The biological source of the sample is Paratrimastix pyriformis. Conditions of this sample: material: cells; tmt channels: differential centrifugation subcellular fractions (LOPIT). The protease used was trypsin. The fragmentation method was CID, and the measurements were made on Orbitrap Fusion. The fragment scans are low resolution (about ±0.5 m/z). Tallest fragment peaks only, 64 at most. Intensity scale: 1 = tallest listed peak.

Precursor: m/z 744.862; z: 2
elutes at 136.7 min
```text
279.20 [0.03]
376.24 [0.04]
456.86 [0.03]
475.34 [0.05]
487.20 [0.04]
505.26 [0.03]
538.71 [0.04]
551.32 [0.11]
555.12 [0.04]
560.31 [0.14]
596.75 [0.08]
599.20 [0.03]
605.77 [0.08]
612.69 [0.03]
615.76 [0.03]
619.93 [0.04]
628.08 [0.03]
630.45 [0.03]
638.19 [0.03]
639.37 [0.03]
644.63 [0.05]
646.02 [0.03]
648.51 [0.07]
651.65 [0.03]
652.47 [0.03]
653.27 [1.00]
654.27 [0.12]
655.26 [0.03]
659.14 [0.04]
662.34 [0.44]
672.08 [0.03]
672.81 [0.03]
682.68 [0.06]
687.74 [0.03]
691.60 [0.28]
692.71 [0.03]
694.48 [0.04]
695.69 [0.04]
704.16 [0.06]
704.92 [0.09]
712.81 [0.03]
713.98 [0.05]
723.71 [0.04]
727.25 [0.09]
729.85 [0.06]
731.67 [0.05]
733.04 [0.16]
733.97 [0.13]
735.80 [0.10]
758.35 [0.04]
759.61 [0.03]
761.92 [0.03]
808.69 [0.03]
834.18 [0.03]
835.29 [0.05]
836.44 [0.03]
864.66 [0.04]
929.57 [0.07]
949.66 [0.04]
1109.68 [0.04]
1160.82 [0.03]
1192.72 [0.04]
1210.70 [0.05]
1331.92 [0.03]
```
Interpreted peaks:
y(2) 279.20
b(2) 487.20
parent-H2O++ 735.80
b(5) 835.29
b(5) 13C 836.44
b(7) 1109.68
b(8) 1210.70
Peptide: (tmt)-AWQGYNC(cam)TLF
Reliability: 90%
Elemental formula: C66[13C]4H98N15[15N]O18S; Calculated monoisotopic mass: 1487.7070 Da; Matched intensity: 7%; Backbone bonds with an ion: 4 of 9; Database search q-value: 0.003; Source protein: Kinesin-related protein 1 (PAPYR_4179, A0ABQ8UPZ6); Residues: 80-89; Taxon: Paratrimastix pyriformis; Residues whose order the peaks leave open: A1-W2, Q3-Y5, N6-C7, L9-F10